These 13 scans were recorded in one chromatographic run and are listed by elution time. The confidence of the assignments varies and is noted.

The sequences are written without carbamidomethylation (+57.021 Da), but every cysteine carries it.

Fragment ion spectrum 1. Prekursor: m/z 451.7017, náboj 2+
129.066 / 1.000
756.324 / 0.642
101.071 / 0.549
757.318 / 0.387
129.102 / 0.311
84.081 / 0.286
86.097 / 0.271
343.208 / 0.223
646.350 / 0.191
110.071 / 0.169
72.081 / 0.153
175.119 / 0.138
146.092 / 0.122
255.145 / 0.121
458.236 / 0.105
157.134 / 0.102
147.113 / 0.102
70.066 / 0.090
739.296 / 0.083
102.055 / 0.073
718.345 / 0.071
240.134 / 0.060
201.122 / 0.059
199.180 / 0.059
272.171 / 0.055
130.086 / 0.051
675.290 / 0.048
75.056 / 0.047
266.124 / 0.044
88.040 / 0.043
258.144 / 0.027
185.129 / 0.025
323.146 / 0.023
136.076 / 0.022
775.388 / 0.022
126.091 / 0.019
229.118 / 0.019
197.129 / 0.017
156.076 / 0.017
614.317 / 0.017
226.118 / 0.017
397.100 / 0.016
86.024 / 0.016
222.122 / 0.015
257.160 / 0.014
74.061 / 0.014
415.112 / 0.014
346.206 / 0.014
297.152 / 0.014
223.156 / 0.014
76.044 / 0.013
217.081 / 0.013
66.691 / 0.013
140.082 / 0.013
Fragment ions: none
Interpretation: none found

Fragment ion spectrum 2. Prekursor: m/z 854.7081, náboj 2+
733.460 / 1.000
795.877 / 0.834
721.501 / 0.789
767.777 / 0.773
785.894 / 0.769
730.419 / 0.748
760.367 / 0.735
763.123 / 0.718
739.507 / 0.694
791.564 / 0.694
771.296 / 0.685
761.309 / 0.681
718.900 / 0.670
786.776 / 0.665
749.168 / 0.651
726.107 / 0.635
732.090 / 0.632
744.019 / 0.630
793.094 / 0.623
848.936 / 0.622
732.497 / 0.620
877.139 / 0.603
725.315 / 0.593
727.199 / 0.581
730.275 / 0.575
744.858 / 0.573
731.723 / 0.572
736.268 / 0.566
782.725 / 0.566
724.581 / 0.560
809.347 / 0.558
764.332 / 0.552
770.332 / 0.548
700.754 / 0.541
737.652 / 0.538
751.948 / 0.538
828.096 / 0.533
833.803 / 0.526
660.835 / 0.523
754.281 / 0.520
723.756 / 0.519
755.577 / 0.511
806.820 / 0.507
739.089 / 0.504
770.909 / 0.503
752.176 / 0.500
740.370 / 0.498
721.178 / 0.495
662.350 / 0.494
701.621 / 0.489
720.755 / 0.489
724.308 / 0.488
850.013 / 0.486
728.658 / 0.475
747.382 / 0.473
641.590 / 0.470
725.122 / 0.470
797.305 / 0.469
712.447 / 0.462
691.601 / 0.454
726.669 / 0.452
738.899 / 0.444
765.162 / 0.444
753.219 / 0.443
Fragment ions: none
Interpretation: no confident match

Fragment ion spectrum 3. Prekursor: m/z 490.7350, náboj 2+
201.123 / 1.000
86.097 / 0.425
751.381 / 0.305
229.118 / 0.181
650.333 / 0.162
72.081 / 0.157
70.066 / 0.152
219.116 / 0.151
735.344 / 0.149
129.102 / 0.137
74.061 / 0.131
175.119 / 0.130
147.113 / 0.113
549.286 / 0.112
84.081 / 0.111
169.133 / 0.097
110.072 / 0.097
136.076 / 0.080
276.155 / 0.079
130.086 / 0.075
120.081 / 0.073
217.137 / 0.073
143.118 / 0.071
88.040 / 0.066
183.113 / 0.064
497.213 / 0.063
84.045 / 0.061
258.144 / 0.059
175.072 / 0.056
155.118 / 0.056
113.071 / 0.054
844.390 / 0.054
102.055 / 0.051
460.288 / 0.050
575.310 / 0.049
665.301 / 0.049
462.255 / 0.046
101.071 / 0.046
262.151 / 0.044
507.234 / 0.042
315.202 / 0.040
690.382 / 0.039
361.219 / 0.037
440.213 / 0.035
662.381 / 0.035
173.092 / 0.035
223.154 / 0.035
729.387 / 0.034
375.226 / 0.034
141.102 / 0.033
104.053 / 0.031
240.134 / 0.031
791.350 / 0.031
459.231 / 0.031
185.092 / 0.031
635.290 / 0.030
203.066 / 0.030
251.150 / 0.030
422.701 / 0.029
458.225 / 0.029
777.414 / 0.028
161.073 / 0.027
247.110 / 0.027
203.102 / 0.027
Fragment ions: y1 (175.119), y2 (262.151), y4 (507.234), y5 (635.290), a2 (217.137), imm T (74.061), imm Q-NH3 (84.045), imm L/I (86.097), imm Q (101.071), imm M (104.053)
Interpretation: LMTQMNSR (50%)

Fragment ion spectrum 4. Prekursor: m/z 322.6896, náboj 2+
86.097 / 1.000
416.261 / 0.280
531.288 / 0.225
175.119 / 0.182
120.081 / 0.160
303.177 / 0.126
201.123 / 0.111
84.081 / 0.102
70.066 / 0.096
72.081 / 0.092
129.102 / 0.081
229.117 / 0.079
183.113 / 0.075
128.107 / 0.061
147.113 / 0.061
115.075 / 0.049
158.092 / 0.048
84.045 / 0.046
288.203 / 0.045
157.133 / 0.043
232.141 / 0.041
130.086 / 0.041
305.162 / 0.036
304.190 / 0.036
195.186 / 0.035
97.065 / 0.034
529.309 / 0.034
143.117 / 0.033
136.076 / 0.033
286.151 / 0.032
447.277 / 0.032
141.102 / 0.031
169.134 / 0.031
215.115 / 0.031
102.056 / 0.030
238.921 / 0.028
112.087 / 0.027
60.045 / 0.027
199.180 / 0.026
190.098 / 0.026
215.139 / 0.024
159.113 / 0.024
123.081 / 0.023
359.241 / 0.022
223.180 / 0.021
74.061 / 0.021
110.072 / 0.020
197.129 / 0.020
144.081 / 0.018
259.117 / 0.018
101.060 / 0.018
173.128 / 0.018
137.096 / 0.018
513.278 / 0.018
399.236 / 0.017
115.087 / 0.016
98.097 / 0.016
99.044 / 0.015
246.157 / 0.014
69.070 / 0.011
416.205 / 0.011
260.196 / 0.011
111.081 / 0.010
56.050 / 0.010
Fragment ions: none
Interpretation: no confident match

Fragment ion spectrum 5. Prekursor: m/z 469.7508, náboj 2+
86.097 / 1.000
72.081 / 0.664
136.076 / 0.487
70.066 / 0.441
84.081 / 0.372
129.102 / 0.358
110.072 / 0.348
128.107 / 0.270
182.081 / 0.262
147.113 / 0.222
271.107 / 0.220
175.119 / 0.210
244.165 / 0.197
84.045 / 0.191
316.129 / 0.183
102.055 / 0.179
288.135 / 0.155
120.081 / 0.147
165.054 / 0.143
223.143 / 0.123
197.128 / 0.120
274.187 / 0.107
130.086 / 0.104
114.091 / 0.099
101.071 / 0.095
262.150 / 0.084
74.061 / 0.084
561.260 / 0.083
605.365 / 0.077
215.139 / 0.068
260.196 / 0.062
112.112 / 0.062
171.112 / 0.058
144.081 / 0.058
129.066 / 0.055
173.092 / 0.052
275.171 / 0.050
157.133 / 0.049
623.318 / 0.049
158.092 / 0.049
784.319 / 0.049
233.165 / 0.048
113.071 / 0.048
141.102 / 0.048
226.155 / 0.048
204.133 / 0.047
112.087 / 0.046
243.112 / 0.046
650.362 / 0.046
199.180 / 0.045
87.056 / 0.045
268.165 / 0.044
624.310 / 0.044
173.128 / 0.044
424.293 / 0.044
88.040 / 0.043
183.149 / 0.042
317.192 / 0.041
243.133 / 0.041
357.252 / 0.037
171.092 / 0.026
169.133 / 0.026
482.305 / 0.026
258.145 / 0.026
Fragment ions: none
Interpretation: unknown

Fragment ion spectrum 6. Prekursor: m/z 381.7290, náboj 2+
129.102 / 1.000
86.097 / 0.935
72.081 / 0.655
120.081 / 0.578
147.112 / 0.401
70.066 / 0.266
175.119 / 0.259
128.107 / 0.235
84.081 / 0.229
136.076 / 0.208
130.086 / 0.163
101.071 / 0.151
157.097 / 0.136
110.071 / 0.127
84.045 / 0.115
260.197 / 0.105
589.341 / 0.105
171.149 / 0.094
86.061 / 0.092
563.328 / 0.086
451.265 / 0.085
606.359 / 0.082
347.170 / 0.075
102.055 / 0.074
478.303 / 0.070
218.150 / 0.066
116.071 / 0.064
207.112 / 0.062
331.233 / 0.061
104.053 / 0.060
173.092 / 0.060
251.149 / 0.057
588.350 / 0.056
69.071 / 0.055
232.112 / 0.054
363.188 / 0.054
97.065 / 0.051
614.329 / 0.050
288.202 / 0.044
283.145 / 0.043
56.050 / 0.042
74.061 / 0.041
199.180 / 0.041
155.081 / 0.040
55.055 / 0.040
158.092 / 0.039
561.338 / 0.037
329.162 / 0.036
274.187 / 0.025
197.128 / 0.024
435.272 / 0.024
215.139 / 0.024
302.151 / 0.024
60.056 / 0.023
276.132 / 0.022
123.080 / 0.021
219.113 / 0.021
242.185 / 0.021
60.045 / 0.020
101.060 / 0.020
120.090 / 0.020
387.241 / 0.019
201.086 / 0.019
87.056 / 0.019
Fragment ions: y1 (147.112), y2 (260.197), y3 (331.233), y4 (478.303), y5 (606.359), b2 (157.097), y1-NH3 (130.086), y2-H2O (242.185), a2 (129.102), internal-FA (219.113), internal-QF (276.132), internal-QFA (347.170), imm V (72.081), imm Q-NH3 (84.045), imm K-NH3 (84.081), imm L/I (86.097), imm Q (101.071), imm F (120.081)
Interpretation: GVQFALK (80%)

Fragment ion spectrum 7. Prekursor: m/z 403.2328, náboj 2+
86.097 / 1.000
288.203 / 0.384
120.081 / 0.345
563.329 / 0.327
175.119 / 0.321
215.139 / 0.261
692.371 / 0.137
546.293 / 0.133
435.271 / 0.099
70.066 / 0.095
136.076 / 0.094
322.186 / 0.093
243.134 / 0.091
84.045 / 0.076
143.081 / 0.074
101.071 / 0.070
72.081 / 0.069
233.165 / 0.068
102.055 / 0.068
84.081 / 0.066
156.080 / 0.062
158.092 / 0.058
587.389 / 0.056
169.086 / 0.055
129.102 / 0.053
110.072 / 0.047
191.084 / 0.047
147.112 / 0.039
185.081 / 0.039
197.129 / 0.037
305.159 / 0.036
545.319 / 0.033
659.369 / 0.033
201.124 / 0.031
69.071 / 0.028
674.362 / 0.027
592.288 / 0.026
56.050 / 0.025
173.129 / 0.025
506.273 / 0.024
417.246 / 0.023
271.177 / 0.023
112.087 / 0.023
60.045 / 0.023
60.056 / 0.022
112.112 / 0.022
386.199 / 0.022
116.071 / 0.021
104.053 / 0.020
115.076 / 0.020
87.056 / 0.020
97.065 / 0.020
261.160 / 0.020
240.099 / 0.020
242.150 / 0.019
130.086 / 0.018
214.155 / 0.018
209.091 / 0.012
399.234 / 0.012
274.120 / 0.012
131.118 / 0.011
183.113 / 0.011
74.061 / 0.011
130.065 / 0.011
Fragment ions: y1 (147.112), y4 (417.246), y6 (692.371), b2 (261.160), b5 (545.319), y1-H2O (129.102), y1-NH3 (130.086), y4-H2O (399.234), a2 (233.165), imm V (72.081), imm Q-NH3 (84.045), imm K-NH3 (84.081), imm L/I (86.097), imm N (87.056), imm Q (101.071), imm F (120.081)
Interpretation: LFQGVNK (65%)

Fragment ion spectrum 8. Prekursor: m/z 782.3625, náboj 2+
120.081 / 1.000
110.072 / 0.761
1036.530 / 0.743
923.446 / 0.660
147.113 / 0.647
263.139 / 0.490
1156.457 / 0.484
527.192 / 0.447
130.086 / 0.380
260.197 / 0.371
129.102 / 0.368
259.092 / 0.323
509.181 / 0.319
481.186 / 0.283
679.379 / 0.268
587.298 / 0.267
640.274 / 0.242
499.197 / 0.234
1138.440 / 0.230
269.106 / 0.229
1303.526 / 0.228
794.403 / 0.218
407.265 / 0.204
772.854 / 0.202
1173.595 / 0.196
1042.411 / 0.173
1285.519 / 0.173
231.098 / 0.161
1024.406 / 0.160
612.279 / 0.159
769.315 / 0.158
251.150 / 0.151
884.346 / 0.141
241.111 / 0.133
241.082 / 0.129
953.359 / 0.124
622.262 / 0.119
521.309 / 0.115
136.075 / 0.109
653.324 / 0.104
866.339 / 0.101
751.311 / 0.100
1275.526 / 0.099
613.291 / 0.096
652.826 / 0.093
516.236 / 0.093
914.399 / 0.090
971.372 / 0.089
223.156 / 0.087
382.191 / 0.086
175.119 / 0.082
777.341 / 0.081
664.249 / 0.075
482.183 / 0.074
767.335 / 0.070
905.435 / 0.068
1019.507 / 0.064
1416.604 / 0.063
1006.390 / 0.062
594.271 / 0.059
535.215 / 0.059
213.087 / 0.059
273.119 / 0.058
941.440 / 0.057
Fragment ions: none
Interpretation: none found

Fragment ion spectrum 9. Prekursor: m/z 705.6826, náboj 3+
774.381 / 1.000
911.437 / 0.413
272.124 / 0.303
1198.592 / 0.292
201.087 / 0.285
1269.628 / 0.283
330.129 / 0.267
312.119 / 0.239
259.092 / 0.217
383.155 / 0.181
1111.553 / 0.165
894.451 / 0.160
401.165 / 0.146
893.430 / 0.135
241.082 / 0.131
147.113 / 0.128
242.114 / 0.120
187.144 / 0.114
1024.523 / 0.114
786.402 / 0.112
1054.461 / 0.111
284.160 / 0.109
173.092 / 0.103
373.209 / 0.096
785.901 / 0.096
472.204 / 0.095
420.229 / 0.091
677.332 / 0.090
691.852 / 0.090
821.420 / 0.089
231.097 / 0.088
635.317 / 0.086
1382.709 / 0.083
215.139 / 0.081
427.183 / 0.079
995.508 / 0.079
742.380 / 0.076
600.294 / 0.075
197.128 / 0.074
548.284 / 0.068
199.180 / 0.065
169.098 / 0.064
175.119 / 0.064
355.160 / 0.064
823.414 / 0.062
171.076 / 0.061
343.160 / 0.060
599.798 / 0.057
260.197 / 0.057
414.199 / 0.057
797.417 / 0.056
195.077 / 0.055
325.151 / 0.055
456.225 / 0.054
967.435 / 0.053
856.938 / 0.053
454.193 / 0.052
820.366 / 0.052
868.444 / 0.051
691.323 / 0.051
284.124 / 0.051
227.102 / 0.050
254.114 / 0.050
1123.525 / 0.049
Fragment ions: none
Interpretation: no confident match

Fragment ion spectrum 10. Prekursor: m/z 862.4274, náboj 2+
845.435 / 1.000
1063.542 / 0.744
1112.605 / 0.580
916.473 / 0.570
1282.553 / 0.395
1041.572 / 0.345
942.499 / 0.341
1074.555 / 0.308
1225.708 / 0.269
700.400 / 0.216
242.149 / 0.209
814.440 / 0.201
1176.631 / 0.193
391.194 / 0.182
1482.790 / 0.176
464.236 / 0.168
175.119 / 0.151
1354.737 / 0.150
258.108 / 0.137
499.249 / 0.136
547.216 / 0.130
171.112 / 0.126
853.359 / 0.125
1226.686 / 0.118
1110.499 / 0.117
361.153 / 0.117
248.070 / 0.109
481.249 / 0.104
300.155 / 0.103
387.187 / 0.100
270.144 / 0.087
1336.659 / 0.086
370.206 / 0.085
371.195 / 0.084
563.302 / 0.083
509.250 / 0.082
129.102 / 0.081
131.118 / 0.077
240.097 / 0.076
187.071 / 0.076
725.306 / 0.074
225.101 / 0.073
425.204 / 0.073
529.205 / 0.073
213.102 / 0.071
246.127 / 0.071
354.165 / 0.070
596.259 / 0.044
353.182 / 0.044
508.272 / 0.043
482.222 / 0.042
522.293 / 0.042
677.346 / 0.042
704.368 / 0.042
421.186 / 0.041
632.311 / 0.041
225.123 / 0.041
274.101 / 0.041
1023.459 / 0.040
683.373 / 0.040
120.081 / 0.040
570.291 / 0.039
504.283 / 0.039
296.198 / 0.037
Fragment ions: none
Interpretation: unknown

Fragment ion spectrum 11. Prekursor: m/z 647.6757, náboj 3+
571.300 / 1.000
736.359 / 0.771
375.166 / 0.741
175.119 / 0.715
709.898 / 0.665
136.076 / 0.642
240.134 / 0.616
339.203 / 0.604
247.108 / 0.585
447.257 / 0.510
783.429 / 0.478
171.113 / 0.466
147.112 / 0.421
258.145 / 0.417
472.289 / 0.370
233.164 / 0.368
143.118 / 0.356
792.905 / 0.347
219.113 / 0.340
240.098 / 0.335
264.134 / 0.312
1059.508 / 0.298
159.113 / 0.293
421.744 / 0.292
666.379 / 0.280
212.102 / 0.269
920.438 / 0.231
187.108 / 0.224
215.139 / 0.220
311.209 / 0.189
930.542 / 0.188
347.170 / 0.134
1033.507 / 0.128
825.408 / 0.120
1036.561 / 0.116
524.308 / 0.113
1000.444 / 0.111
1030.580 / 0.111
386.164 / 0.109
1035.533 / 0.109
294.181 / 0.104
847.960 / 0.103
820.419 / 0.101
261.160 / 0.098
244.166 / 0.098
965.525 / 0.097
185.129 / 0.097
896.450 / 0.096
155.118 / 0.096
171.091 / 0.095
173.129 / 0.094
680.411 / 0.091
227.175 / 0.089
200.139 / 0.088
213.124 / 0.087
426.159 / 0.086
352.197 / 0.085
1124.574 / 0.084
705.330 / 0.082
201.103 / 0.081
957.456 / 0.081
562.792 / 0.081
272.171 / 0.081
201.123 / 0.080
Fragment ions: y1 (175.119), y4 (472.289), y7^2+ (421.744), y10^2+ (571.300), y14^2+ (736.359), y15^2+ (792.905), b2 (171.113), b3 (258.145), y10-NH3 (1124.574), y10-NH3^2+ (562.792), b3-H2O (240.134), b4-H2O (339.203), a2 (143.118)
Interpretation: GLSVLGASDPSDVRDSPLR (90%)
Explained intensity: 36% | Protein: Pleckstrin homology domain containing, family A member 5 (Plekha5, E9Q6H8) | Position in protein: 1088-1106

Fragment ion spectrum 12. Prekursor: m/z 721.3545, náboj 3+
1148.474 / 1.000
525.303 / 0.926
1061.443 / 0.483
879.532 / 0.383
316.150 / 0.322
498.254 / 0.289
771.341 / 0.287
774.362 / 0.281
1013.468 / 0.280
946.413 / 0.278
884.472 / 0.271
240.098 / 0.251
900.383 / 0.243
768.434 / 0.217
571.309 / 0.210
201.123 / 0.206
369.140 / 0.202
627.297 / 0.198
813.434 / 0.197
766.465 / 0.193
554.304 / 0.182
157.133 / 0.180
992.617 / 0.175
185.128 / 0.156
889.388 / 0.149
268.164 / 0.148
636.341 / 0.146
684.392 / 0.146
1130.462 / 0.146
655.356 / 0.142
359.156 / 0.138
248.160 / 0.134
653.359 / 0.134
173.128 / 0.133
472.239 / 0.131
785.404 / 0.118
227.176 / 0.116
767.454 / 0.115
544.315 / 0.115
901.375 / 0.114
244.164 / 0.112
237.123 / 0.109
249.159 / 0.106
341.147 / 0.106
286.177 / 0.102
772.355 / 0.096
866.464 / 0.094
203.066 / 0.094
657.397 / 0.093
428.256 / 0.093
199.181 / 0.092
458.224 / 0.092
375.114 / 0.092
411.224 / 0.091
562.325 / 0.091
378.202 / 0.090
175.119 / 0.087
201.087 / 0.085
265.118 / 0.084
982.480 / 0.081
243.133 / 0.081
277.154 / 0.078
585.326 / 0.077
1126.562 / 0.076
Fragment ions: none
Interpretation: not identified

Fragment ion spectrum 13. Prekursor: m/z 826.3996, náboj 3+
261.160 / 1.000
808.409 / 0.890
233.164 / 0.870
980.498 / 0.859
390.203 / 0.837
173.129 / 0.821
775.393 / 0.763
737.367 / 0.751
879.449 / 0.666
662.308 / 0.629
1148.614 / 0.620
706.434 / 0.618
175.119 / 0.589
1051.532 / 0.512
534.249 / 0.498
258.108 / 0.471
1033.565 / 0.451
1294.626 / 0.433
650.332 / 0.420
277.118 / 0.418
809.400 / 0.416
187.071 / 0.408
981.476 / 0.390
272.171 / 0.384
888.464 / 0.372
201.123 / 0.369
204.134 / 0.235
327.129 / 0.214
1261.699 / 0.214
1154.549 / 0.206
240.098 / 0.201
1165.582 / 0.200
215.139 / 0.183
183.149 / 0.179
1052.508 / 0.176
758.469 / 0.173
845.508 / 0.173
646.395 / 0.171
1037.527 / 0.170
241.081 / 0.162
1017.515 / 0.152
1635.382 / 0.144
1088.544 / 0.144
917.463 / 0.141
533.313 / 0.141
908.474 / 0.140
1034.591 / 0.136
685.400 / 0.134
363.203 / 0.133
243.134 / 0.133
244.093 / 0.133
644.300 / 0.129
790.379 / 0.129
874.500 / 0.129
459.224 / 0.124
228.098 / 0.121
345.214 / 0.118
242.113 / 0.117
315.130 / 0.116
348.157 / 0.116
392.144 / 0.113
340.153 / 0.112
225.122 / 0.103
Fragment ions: none
Interpretation: no peptide assigned

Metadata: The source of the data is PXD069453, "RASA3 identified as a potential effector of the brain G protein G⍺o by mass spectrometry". The sample is from Mus musculus. Cleaved with trypsin. Instrument of acquisition: Q Exactive Plus.